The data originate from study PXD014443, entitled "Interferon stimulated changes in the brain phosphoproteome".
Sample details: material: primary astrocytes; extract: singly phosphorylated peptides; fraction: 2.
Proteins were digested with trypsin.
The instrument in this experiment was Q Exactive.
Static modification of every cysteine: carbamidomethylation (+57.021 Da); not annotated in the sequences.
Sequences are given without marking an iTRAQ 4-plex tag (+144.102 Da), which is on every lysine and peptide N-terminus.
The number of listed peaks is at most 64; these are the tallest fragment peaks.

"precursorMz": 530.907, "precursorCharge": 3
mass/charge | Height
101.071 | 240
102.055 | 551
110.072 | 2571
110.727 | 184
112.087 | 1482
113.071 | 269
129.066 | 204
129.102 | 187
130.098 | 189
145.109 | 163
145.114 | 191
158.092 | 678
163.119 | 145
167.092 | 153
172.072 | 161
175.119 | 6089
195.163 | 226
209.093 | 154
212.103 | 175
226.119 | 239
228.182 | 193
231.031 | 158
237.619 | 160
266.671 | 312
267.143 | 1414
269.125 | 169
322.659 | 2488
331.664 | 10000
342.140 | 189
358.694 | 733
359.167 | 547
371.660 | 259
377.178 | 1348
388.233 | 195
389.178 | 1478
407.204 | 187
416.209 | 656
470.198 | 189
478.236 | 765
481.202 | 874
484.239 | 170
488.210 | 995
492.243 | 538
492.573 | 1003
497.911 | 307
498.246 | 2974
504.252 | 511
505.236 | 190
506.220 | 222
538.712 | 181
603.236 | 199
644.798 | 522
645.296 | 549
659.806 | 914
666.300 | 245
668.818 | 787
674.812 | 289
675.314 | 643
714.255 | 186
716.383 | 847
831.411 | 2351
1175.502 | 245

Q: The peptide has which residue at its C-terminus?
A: R, that is, arginine.

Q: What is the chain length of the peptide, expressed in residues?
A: 10 residues.

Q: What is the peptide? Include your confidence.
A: KDS[Phospho]DDERSDR (confidence 99%)

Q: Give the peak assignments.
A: [(102.06, "imm(E)"), (112.09, "imm(R-NH3)"), (145.11, "cleaved tag"), (158.09, "y1-NH3"), (175.12, "y1"), (266.67, "b2^2"), (267.14, "y4^2"), (322.66, "y5-H2O^2"), (331.66, "y5^2"), (358.69, "b4-H3PO4^2"), (359.17, "y3-H2O"), (377.18, "y3"), (389.18, "y6^2"), (416.21, "b5-H3PO4^2"), (481.20, "y8-H3PO4^2"), (488.21, "internal-DERS"), (498.25, "precursor-H3PO4^3"), (538.71, "y9-H3PO4^2"), (645.30, "y5-NH3"), (659.81, "b9-H3PO4^2"), (716.38, "b4-H3PO4"), (831.41, "b5-H3PO4")]

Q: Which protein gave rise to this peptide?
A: GTPase-activating protein and VPS9 domain-containing protein 1 (Gapvd1, Q6PAR5), residues 962 to 971.

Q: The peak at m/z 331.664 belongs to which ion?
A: The signal at m/z 331.664 is annotated y5^2: the last 5 residues (ERSDR), charge 2+.

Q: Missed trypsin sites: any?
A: Missed cleavages: 2; C-terminal to K1 and R7.

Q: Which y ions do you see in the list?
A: y1, y3, y4, y5 and y6.